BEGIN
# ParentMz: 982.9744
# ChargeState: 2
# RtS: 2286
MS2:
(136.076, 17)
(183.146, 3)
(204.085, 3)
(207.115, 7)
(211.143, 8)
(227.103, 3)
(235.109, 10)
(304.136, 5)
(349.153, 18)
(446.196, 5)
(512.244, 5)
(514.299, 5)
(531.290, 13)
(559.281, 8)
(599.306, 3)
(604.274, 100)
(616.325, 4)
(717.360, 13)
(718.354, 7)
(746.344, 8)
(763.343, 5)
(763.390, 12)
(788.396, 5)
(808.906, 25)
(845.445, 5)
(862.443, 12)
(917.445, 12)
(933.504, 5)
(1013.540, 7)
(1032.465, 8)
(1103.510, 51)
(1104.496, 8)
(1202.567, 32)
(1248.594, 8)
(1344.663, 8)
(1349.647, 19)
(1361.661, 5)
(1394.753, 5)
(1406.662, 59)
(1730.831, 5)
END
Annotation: 604.274 y5; 717.360 y6; 788.396 y7; 917.445 y8; 1032.465 y9; 1103.510 y10; 1202.567 y11; 1349.647 y12; 1406.662 y13; 808.906 y15^2+; 1730.831 y16; 235.109 b2; 349.153 b3; 446.196 b4; 559.281 b5; 763.390 b7; 862.443 b8; 1248.594 b12; 1361.661 b13; 746.344 b7-NH3; 1344.663 b13-NH3; 207.115 a2; 531.290 a5; 211.143 int(PI); 227.103 int(PE); 514.299 int(PIGFV); 136.076 imm. Y
Candidates:
1. YANPIGFVADEALPEC[+57.0215]AK (99%)
Formula: C88H133N21O28S | Error: -0.4 ppm | Cleavages seen: 12 of 17 | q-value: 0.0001 | Protein match: Olee1-like protein (CEY00_Acc19133, A0A2R6QCJ2) | Measured neutral mass: 1963.934 Da | Residues whose order the peaks leave open: Y1-A2, P14-K18

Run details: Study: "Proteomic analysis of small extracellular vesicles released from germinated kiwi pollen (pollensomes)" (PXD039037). Taxonomy: Actinidia chinensis. Recorded for this sample: material: extracellular vesicles from pollen; treatment: germinated pollen; medium: germination medium (10% sucrose, boric acid, calcium nitrate). enzyme=trypsin. The experiment used TripleTOF 6600 as its mass spectrometer.